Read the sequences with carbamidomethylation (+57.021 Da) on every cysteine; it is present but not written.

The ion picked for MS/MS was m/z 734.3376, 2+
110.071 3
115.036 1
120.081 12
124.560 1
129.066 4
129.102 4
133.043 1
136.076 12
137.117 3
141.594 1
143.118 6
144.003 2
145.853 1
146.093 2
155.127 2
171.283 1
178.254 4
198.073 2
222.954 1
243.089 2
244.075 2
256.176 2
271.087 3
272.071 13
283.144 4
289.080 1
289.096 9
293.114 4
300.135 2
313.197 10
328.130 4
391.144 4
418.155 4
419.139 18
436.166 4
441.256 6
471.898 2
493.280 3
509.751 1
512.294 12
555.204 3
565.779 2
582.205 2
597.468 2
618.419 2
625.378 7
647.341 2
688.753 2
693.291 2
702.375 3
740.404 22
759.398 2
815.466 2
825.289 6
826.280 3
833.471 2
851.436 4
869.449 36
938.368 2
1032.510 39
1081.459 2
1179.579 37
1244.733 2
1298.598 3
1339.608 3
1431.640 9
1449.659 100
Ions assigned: 155.127 y(1); 256.176 y(2); 313.197 y(3); 441.256 y(4); 512.294 y(5); 625.378 y(6); 740.404 y(7); 869.449 y(8); 1032.510 y(9); 1179.579 y(10); 1339.608 y(11); 289.096 b(2); 436.166 b(3); 137.117 y(1)-H2O; 851.436 y(8)-H2O; 271.087 b(2)-H2O; 272.071 b(2)-NH3; 418.155 b(3)-H2O; 419.139 b(3)-NH3; 582.205 b(4)-NH3; 825.289 b(6)-H2O; 826.280 b(6)-NH3; 938.368 b(7)-H2O; 293.114 YE internal; 120.081 immonium F; 133.043 immonium C(cam); 136.076 immonium Y
Putative peptide: QCFYEDIAQGTK[Label:13C(6)15N(2)] (prob. 99%)
PTMs: a heavy SILAC label on K12 | Theoretical neutral mass: 1466.6591 Da | Error: +1.0 ppm | Explained intensity: 58% | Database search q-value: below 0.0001 | Observed mass: 1466.661 Da | Stretches of unproven order: none

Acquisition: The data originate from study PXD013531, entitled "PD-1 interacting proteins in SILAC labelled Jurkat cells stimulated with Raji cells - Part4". Sampled organism(s): Homo sapiens. The sample: strain: Jurkat T cells with heavy-labelled Raji B cells; material: PD-1-OST affinity-purified complexes from cell lysate; extract: Strep-Tactin affinity purification. The digesting enzyme was trypsin. Mass spectrometer: Orbitrap Fusion Lumos. Charge deconvolution was applied to those fragments whose charge was readable.